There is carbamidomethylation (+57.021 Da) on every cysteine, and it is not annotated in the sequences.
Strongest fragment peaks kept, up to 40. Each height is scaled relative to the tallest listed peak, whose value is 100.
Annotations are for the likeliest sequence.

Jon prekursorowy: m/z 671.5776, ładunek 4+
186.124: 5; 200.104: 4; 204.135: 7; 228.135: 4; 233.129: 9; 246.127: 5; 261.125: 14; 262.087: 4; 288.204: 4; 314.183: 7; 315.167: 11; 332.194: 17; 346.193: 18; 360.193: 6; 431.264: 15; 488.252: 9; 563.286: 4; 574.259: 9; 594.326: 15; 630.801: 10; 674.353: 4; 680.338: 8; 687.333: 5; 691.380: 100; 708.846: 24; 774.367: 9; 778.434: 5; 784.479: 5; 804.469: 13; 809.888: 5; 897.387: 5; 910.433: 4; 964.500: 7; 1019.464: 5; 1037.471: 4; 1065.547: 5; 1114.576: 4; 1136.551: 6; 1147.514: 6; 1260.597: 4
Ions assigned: y2 +GK (204.135) | y3 +Q (332.194) | y4 +V (431.264) | y5 +Y (594.326) | y6 +P (691.380) | y6^2 (346.193) | y7 +L (804.469) | y8 +C (964.500) | y9 +T (1065.547) | b2 +GK (186.124) | b6 (687.333) | b10 (1147.514) | b10^2 (574.259) | b11 +L (1260.597) | b11^2 (630.801) | b12^2 +V (680.338) | b13^2 +G (708.846) | b14^2 +M (774.367) | b15^2 +A (809.888) | y3-18 (314.183) | y3-17 (315.167) | y6-17 (674.353) | internal-AQ (200.104) | internal-VQ (228.135) | internal-PY-28 (233.129) | internal-PY (261.125) | internal-CT (262.087) | internal-PYV (360.193) | internal-PYVQ (488.252)
Ranked matches:
1. GKDKEECTAQLVGMATCLPYVQGK | 0.99
Modified residues: only the fixed ones
Formula: C113H187N31O38S3
Calculated mass: 2682.2815 Da
Explained intensity: 88%
Bonds covered: 15 of 23
Residues the ladder does not order: G1-K2, D3-E6, C7-Q10, G23-K24

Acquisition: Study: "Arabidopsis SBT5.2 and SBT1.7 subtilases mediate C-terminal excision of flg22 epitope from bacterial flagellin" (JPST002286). Conditions of this sample: organism: Arabidopsis thaliana; strain: Columbia; material: submerged culture medium; genotype: wild type; medium: B5 liquid medium with 1% sucrose; extract: Lys-C/trypsin digest. Proteolysis was carried out with trypsin. Spectra from Q Exactive, fragmentation method HCD.